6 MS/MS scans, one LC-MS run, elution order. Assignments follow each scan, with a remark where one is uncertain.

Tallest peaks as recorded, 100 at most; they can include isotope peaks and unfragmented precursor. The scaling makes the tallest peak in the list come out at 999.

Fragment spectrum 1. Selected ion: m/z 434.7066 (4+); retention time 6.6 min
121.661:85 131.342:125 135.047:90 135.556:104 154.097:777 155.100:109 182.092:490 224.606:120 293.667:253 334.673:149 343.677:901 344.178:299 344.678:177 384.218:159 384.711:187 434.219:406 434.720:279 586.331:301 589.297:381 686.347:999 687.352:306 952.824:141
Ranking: unknown
Observed mass: 1734.797 Da

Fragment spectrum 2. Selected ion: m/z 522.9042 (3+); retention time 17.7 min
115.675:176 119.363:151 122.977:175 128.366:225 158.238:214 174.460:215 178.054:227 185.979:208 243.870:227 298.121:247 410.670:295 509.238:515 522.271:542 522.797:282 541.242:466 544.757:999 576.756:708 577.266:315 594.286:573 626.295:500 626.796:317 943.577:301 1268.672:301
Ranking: unassigned
Observed mass: 1565.691 Da

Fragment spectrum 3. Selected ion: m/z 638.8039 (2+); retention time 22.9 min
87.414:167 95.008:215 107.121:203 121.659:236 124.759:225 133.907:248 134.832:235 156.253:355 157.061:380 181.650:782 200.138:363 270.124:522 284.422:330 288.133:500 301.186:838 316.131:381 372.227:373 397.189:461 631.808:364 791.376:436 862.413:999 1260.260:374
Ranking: unassigned
Observed mass: 1275.593 Da

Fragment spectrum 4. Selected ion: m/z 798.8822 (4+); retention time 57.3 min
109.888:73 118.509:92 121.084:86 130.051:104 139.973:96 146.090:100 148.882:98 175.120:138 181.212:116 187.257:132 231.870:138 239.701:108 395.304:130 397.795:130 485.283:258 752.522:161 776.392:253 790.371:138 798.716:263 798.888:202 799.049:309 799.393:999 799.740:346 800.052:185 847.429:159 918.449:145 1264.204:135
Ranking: not identified
Observed mass: 3191.500 Da

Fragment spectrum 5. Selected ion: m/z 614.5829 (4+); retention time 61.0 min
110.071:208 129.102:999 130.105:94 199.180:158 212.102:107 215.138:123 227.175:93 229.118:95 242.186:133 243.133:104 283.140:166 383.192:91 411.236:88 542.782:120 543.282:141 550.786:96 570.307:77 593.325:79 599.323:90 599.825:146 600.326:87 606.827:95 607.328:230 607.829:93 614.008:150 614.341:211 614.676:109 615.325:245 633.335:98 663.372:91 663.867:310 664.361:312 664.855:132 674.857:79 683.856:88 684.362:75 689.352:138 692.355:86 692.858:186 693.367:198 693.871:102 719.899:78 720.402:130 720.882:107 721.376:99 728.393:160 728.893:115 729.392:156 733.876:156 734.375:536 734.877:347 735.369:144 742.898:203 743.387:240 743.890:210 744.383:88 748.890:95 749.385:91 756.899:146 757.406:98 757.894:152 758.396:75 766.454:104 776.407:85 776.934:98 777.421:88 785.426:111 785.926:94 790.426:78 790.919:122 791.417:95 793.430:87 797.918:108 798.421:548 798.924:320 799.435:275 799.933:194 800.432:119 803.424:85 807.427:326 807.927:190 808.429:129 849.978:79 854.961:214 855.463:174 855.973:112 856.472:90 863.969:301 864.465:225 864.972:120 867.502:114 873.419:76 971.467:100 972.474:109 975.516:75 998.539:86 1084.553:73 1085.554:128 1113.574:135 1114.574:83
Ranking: no reliable match
Observed mass: 2454.302 Da

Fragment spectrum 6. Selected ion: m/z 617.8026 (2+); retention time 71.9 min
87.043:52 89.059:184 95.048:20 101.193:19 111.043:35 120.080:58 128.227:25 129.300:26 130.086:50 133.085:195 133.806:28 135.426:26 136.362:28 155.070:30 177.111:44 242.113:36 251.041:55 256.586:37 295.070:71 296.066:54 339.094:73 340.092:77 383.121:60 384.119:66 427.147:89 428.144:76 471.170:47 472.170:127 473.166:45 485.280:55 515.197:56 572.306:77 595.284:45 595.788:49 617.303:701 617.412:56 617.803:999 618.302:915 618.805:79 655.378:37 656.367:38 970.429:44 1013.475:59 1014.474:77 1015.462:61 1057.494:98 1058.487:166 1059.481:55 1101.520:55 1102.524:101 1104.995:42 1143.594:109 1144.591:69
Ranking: no confident match
Observed mass: 1233.591 Da

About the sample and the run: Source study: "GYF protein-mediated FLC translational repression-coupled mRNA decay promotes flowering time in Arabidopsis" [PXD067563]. The specimen is from Arabidopsis thaliana. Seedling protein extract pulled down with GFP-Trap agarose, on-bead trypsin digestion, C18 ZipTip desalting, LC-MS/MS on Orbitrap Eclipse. Digestion was done with trypsin. Mass spectrometer: Orbitrap Eclipse. Fragmentation method: HCD.